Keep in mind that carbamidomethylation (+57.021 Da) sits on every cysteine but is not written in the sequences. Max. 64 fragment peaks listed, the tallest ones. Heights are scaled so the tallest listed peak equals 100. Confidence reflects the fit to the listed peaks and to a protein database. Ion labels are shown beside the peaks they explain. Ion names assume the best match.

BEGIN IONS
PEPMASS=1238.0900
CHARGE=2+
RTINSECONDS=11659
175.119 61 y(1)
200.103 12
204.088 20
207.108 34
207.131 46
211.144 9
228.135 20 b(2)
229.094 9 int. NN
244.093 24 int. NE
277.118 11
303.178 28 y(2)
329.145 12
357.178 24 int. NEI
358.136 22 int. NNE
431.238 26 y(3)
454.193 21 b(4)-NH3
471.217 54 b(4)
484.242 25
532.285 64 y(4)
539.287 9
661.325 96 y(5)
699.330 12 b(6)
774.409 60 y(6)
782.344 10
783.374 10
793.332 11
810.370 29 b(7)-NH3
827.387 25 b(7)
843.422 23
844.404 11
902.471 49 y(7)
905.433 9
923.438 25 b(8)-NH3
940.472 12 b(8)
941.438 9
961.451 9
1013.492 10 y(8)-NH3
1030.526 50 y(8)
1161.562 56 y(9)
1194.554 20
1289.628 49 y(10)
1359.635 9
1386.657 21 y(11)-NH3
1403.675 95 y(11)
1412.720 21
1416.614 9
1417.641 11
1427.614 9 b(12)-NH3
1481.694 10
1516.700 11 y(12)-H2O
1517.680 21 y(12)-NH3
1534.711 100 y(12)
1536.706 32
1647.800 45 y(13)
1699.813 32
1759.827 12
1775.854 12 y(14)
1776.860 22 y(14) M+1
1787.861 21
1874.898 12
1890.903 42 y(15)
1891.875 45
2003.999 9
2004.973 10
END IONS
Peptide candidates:
1. INNEIDQLMNQMQQIETQQR isolated at M+1 (high, 90%)
Calculated monoisotopic mass: 2473.1690 Da
Protein: Structural maintenance of chromosomes protein 3 (SMC3, Q9UQE7)
Location: 707-726
Protein's organism: Homo sapiens
Measured neutral mass: 2474.165 Da (M+1 peak)
Stretches of unproven order: I1-N2, N3-E4

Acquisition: Source organism: Homo sapiens. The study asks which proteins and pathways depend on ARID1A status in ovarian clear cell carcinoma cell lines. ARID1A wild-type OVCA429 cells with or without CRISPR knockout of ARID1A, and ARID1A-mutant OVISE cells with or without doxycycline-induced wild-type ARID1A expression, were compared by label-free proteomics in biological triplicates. Experimental condition: strain: OVISE; material: cultured cells; genotype: ARID1A mutant with tet-inducible wild-type ARID1A; treatment: doxycycline (ARID1A induction); dose: 1 µg/ml; time: 96 h; medium: RPMI 1640 with 10% fetal calf serum. The protease here was trypsin. Fragmentation was carried out by HCD.